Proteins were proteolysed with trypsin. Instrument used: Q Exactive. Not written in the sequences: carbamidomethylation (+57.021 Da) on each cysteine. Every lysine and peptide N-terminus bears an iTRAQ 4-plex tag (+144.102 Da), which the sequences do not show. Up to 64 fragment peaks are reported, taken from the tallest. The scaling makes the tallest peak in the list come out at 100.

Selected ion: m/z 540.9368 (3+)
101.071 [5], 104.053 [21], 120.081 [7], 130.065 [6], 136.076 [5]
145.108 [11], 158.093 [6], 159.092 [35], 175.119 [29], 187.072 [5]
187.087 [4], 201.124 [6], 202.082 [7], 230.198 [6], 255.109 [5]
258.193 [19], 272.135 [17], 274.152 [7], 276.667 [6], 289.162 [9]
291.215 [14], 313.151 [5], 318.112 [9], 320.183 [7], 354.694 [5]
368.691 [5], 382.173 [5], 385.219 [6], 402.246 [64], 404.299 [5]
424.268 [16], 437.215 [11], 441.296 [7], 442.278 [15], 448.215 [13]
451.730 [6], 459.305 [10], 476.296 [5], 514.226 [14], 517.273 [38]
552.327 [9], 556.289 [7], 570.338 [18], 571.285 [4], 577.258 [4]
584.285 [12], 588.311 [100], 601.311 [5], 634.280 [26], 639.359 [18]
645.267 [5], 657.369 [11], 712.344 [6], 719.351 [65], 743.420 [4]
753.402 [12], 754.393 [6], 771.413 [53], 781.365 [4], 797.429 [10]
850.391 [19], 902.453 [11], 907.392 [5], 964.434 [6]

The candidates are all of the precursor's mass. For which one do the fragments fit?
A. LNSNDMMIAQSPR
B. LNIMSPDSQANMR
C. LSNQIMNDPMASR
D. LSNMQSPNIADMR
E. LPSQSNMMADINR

E

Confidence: 99%
Peak labels: 175.12: y1 | 289.16: y2 | 402.25: y3 | 517.27: y4 | 588.31: y5 | 719.35: y6 | 850.39: y7 | 964.43: y8 | 258.19: b1 | 442.28: b3 | 570.34: b4 | 657.37: b5 | 771.41: b6 | 902.45: b7 | 158.09: y1-NH3 | 272.14: y2-NH3 | 385.22: y3-NH3 | 571.29: y5-NH3 | 424.27: b3-H2O | 552.33: b4-H2O | 639.36: b5-H2O | 753.40: b6-H2O | 230.20: a1 | 743.42: a6 | 187.07: int. AD | 202.08: int. SN | 313.15: int. PSQ | 318.11: int. MAD | 514.23: int. PSQSN | 645.27: int. PSQSNM | 101.07: imm(Q) | 104.05: imm(M) | 145.11: whole tag